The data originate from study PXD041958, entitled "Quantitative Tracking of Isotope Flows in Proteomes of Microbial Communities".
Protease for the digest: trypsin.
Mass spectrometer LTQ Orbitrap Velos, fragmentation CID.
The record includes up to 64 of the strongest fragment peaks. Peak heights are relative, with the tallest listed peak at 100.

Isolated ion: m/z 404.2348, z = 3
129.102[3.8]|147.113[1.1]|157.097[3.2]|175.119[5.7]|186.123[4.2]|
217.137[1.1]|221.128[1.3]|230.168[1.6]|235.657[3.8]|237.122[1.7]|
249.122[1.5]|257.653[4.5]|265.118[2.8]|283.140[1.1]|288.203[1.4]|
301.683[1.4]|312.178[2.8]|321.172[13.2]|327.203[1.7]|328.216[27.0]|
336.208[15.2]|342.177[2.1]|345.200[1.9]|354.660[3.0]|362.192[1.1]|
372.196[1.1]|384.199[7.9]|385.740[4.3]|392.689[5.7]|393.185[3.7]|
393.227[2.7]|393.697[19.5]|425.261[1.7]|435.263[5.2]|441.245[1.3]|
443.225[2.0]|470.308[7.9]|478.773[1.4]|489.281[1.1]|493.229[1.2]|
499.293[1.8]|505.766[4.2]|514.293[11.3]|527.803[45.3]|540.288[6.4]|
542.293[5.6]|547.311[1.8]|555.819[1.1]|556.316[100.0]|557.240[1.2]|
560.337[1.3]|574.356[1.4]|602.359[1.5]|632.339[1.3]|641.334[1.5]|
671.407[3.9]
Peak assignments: 556.316 y11++, 527.803 y10++, 328.216 y6++, 470.308 y4, 175.119 y1, 435.263 y8++, 186.123 a3, 129.102 a2, 235.657 y4++, 157.097 b2, 342.177 b4, 547.311 y11-H2O++, 499.293 y9++, 441.245 b5, 362.192 b8-H2O++
Interpretation: VGGQVDGKPVVR
Probability correct: 99%
Modifications: none
Chemical formula: C52H91N17O16
Precursor error: -0.3 ppm
Intensity explained: 59%
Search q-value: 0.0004
Residues the ladder does not order: G7-K8, P9-V11